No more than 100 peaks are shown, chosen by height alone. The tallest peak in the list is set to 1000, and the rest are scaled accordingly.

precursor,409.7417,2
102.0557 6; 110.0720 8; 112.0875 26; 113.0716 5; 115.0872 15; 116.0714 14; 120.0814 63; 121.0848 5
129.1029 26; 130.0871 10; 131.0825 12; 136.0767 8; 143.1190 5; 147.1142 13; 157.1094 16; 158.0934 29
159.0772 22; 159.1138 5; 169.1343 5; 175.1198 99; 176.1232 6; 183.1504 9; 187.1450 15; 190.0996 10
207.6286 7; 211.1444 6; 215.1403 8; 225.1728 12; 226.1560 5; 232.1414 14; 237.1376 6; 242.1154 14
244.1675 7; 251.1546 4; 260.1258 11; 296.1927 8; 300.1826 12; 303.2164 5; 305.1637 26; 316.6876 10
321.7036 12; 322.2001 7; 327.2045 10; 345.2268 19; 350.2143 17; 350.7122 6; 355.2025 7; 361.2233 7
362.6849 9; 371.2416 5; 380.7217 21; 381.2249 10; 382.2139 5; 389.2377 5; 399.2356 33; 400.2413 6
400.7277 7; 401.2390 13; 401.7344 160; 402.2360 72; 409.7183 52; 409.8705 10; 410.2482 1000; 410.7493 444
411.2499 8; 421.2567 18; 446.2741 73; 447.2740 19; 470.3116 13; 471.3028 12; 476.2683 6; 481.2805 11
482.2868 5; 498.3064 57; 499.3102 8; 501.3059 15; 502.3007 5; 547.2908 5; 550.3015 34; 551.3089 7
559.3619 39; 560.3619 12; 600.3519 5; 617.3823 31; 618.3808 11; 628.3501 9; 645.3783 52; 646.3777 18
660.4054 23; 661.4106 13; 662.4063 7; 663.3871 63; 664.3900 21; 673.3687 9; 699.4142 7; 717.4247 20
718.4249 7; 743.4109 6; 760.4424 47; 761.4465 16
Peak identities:
m/z 175.1198: y1
m/z 446.2741: y4
m/z 559.3619: y5
m/z 158.0934: y1-17
m/z 112.0875: imm. R-17
m/z 660.4054: y6
m/z 159.0772: b2
m/z 717.4247: y7
m/z 447.2740: y4 isotope
m/z 345.2268: y3
m/z 350.2143: y7-18^2+
m/z 157.1094: y1-18
m/z 232.1414: y2
m/z 242.1154: b3-18
m/z 661.4106: y6 isotope
m/z 131.0825: a2
m/z 560.3619: y5 isotope
m/z 321.7036: y6-18^2+
m/z 260.1258: b3
m/z 355.2025: b4-18
m/z 718.4249: y7 isotope
m/z 699.4142: y7-18
m/z 176.1232: y1 isotope
m/z 350.7122: y7-18^2+ isotope
Best match: TGTLTLGR (0.99)
Modified residues: none
Share of listed intensity explained: 16%
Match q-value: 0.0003
Source protein: P-type Zn(2+) transporter (C3Y92_13170, A0A4P6HM71)
Residues: 322-329
Precursor neutral mass: 817.469 Da
Order taken from the database: none

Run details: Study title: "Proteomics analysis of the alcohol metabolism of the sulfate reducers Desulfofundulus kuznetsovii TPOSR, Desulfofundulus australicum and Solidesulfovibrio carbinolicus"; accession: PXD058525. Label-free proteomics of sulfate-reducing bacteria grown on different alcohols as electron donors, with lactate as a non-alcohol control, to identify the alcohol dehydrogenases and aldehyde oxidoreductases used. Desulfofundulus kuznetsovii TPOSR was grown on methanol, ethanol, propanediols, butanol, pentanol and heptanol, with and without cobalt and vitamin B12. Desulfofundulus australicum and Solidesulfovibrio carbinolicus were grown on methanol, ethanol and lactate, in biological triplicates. Recorded for this sample: material: cells; genotype: wild type; treatment: electron donor: methanol; dose: 20 mM; medium: sulfate basal medium with cobalt and vitamin B12; time: mid-exponential phase. Protein digestion was performed with trypsin. Recorded with HCD fragmentation (instrument: Orbitrap Exploris 480).